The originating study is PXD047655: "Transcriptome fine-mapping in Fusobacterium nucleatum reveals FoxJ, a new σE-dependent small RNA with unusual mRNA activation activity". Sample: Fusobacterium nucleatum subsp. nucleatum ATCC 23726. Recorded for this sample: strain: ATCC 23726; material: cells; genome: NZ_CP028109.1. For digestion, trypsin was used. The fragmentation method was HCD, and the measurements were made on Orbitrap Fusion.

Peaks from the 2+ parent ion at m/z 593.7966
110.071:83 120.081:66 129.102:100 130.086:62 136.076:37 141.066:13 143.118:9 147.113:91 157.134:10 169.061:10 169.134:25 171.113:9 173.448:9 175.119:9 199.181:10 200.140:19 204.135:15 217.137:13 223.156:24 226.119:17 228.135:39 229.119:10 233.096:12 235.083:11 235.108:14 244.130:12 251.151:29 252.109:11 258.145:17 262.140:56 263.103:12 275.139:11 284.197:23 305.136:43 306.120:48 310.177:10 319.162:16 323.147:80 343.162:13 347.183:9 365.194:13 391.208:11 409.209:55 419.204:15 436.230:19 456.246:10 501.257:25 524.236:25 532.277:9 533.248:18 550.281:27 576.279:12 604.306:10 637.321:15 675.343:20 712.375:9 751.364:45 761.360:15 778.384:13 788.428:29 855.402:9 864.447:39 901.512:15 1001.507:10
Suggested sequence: ANHLNLDFDK
Estimated probability: 0.99
Theoretical neutral mass: 1185.5778 Da
Mass error: +0.7 ppm
Explained intensity: 73%
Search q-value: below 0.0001
Protein match: RelA/SpoT family protein (relA, D5RBD6)
Taxon: Fusobacterium nucleatum
Precursor neutral mass: 1185.579 Da
Fragment annotation: 129.102 y1-18, 147.113 y1, 110.071 H immonium, 323.147 b3, 120.081 F immonium, 130.086 y1-17, 262.140 y2, 409.209 y3, 306.120 b3-17, 751.364 y6, 305.136 b3-18, 228.135 int. LN, 864.447 y7, 251.151 int. HL, 524.236 y4, 501.257 y8^2+, 223.156 int. HL-28, 200.140 int. LN-28, 436.230 b4, 533.248 b5-17, 319.162 y5^2+, 637.321 y5, 761.360 b7-17, 419.204 b4-17, 235.108 int. DF-28, 778.384 b7, 343.162 int. NLD, 365.194 int. NHL, 244.130 y2-18, 263.103 int. DF, 252.109 int. NH, 229.119 int. LD, 169.061 b2-17, 1001.507 y8, 456.246 int. LNLD